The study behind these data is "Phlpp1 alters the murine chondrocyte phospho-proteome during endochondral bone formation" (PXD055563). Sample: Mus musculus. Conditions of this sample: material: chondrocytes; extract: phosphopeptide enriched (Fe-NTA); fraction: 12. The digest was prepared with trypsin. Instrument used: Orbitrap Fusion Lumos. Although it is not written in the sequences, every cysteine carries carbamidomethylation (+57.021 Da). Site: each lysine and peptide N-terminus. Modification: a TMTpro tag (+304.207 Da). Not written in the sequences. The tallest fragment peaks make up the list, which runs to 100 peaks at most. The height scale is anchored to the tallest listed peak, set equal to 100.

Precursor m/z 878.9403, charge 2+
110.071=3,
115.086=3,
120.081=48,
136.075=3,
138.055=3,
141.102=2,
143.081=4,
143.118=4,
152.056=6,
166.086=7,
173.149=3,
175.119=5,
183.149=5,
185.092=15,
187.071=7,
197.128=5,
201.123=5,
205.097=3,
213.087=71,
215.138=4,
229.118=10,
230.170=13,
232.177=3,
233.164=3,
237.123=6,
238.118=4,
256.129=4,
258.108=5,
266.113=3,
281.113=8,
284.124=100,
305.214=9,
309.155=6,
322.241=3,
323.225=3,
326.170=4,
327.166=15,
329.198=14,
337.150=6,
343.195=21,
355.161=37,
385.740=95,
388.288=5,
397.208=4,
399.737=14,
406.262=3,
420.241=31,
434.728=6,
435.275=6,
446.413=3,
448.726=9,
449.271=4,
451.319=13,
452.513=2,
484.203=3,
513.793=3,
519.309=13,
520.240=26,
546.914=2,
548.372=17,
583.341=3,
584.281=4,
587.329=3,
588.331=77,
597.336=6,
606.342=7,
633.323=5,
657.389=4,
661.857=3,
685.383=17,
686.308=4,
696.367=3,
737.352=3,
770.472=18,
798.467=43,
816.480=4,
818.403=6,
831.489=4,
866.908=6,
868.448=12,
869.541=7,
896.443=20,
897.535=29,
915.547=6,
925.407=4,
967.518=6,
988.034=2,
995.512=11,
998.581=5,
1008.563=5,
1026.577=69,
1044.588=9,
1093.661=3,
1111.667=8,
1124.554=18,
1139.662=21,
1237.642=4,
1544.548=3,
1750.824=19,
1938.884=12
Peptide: DVS[+79.9663]PIVEIPDAAF
Conf.: firm
Mods: phosphorylation on S3; Error: +0.2 ppm; Matched intensity: 51%; Bonds covered: 9 of 12; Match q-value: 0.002; Protein: Intron Large complex component GCFC2 (Gcfc2, Q8BKT3); Position in protein: 116-128; Species: Mus musculus; Peptide ends: one end was not made by the enzyme; Stretches of unproven order: P4-I5, P9-A11
Peaks accounted for:
120.081 → imm(F)
166.086 → y1
237.123 → y2
258.108 → int(DAA)
284.124 → int(PDA)
305.214 → tag ion
326.170 → int(IPD)
355.161 → int(PDAA)
397.208 → int(IPDA)
420.241 → b1
519.309 → b2
520.240 → y5
588.331 → b3-H3PO4
633.323 → y6
685.383 → b4-H3PO4
686.308 → b3
798.467 → b5-H3PO4
868.448 → a5
896.443 → b5
897.535 → b6-H3PO4
967.518 → a6
995.512 → b6
1026.577 → b7-H3PO4
1124.554 → b7
1139.662 → b8-H3PO4
1237.642 → b8